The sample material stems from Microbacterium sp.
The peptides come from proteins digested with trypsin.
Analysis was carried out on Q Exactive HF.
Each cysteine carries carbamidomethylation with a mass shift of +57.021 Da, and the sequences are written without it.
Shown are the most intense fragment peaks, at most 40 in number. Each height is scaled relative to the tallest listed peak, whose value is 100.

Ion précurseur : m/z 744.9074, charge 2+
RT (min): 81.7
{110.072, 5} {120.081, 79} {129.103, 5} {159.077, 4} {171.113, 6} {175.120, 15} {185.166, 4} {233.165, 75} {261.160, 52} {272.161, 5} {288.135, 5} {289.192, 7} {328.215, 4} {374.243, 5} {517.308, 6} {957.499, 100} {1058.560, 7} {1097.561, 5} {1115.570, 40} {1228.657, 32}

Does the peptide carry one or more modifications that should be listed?
No, none to report.

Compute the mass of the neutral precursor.
1487.800 Da, found by subtracting 1.00728 from the m/z and multiplying the difference by 2.

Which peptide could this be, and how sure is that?
FLLGTPDEVLQTR
P(correct): 0.99

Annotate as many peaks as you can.
175.120: y1 +R; 517.308: y4 +LQT; 957.499: y8; 1058.560: y9 +T; 1115.570: y10 +G; 1228.657: y11 +L; 261.160: b2 +FL; 374.243: b3 +L; 1097.561: y10-H2O; 233.165: a2; 159.077: internal-GT; 171.113: internal-LG; 272.161: internal-LGT; 120.081: immonium F